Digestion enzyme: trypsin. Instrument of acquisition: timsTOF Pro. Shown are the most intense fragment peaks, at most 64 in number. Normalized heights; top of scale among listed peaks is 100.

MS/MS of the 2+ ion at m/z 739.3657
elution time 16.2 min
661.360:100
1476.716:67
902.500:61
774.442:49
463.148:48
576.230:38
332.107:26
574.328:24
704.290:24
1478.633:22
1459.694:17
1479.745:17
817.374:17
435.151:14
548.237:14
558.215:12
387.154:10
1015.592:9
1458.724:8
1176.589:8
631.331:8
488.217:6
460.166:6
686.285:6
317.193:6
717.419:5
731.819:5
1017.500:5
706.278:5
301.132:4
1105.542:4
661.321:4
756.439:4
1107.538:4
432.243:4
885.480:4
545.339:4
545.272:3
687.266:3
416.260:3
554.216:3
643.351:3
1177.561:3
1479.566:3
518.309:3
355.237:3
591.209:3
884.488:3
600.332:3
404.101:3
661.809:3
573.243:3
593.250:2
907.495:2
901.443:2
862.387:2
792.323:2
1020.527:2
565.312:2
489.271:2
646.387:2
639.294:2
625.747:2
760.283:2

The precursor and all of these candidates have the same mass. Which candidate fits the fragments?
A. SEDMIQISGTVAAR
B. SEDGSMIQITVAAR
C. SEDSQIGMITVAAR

The answer is SEDMIQISGTVAAR, option A. Looking at matched b and y ions, we get 13 for A, 4 for B and 4 for C.

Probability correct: 99%
Fragment matches:
317.193: y3
416.260: y4
574.328: y6
661.360: y7
774.442: y8
902.500: y9
1015.592: y10
631.331: y12++
332.107: b3
463.148: b4
576.230: b5
704.290: b6
817.374: b7
643.351: y7-H2O
756.439: y8-H2O
884.488: y9-H2O
885.480: y9-NH3
558.215: b5-H2O
686.285: b6-H2O
687.266: b6-NH3
435.151: a4
548.237: a5
488.217: int DMIQ
Another precursor seems to contribute: GGWASDDAATLTGVR (2+, m/z 738.86): y5 545.339, y6 646.387, y7 717.419, b8 760.283, y11 1105.542, y12 1176.589